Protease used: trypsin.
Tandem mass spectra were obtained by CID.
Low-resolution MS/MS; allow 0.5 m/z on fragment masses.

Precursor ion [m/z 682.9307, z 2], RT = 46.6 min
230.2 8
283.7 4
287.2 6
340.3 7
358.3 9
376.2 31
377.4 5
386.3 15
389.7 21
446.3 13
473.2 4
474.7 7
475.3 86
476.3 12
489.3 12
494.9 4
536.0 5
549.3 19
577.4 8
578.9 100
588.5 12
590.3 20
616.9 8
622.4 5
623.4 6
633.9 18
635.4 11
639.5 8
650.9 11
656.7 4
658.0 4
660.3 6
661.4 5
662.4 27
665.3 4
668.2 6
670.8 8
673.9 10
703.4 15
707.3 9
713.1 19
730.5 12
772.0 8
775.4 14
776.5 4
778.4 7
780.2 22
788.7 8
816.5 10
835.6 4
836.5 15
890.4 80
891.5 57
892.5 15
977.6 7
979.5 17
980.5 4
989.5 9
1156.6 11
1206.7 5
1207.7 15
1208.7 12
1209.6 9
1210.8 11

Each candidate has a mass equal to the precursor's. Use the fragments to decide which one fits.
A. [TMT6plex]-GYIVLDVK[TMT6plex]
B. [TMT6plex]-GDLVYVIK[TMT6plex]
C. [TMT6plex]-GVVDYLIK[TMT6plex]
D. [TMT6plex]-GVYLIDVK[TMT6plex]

Candidate D, [TMT6plex]-GVYLIDVK[TMT6plex]. In terms of matched b and y ions, the counts are 9 for A, 5 for B, 6 for C and 13 for D.

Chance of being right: 0.99
Peak annotations: 475.3 y2, 890.4 b6, 891.5 b6 isotope, 376.2 y1, 662.4 b4, 590.3 y3, 549.3 b3, 979.5 y6, 703.4 y4, 386.3 b2, 775.4 b5, 476.3 y2 isotope, 816.5 y5, 673.9 p-H2O++, 989.5 b7, 358.3 a2 or y1-H2O, 287.2 b1, 980.5 y6 isotope, 776.5 b5 isotope